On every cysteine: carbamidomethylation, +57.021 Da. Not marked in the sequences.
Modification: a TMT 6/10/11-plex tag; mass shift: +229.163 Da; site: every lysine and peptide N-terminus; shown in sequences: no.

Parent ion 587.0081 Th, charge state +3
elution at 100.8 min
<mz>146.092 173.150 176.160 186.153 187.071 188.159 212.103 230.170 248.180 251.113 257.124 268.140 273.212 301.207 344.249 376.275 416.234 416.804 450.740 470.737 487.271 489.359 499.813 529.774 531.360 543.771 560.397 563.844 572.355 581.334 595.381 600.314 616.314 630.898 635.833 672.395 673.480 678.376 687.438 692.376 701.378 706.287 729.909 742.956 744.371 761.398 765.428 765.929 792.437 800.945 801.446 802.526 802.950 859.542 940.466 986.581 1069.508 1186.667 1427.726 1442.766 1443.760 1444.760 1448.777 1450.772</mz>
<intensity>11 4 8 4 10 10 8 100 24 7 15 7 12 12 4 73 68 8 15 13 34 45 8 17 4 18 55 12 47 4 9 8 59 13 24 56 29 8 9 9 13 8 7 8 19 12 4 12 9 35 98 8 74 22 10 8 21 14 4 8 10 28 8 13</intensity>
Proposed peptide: ADAEQRGELAIK 0.70; or ADAEQRGELALK 0.25
Explained peaks, assuming the first: {"y1": 376.28, "y2": 489.36, "y3": 560.40, "y4": 673.48, "y5": 802.53, "y6": 859.54, "y8(2+)": 572.36, "y10(2+)": 672.40, "y11(2+)": 729.91, "b1": 301.21, "b2": 416.23, "b3": 487.27, "b4": 616.31, "b5": 744.37, "b6(2+)": 450.74, "b8(2+)": 543.77, "b9(2+)": 600.31, "b10(2+)": 635.83, "b11(2+)": 692.38, "y7-17(2+)": 499.81, "y8-17(2+)": 563.84, "b7-17": 940.47, "b7-17(2+)": 470.74, "b8-17": 1069.51, "a1": 273.21, "p-17(3+)": 581.33, "int DA": 187.07, "intact tag": 230.17}

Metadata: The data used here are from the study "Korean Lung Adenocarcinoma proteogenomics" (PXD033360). Sample source (organism): Homo sapiens. The enzyme used for digestion was trypsin. Instrument: Q Exactive, HCD.